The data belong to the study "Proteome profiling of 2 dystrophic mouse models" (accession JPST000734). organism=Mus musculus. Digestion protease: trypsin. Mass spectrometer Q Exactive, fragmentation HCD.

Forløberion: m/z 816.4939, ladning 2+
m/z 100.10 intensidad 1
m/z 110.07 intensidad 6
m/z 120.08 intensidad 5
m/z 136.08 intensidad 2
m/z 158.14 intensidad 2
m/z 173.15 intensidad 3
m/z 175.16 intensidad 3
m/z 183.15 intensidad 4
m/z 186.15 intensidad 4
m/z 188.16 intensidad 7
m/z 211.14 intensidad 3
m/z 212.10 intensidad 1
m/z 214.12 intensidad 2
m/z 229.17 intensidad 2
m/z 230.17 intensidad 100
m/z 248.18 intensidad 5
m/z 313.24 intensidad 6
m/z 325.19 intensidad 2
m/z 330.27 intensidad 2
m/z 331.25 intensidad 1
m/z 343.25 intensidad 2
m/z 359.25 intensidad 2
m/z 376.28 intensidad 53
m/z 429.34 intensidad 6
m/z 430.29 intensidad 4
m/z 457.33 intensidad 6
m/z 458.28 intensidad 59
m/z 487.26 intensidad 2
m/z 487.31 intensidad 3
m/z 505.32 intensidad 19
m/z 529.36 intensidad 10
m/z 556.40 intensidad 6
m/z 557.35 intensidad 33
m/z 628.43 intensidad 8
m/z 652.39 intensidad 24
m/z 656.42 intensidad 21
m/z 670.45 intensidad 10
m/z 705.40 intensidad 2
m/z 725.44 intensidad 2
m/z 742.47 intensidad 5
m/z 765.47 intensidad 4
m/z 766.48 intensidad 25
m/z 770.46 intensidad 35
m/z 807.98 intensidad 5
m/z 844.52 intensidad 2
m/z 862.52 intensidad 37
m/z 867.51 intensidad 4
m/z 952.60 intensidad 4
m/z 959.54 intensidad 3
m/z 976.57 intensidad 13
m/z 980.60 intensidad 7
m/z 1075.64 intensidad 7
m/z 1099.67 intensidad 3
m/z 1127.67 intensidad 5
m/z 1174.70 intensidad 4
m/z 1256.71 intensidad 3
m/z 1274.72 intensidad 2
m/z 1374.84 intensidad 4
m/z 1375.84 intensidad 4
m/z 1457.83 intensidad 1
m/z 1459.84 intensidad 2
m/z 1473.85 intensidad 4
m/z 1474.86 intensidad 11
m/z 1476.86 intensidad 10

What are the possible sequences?
  (tmt)-K(succ)VVNPLFEK(tmt)	strong

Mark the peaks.
imm F (120.08) | internal PL-28 (183.15) | internal PL (211.14) | internal NP (212.10) | internal VN (214.12) | whole tag (230.17) | internal NPL (325.19) | y1-17 (359.25) | y1 (376.28) | a1 (430.29) | b1 (458.28) | internal PLFE (487.26) | y2-18 (487.31) | y2 (505.32) | a2 (529.36) | b2 (557.35) | a3 (628.43) | y3 (652.39) | b3 (656.42) | a4 (742.47) | y4 (765.47) | b4 (770.46) | prec-17^2 (807.98) | y5-18 (844.52) | y5 (862.52) | b5 (867.51) | a6 (952.60) | y6-17 (959.54) | y6 (976.57) | b6 (980.60) | y7 (1075.64) | a7 (1099.67) | b7 (1127.67) | y8 (1174.70) | b8 (1256.71)

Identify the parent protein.
Large ribosomal subunit protein eL8 (Rpl7a, P12970), residues 26 to 34.

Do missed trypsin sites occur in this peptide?
Zero.

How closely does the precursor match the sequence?
Since the calculated m/z is 816.4923, the error works out to +2.0 ppm.

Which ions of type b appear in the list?
b1, b2, b3, b4, b5, b6, b7 and b8.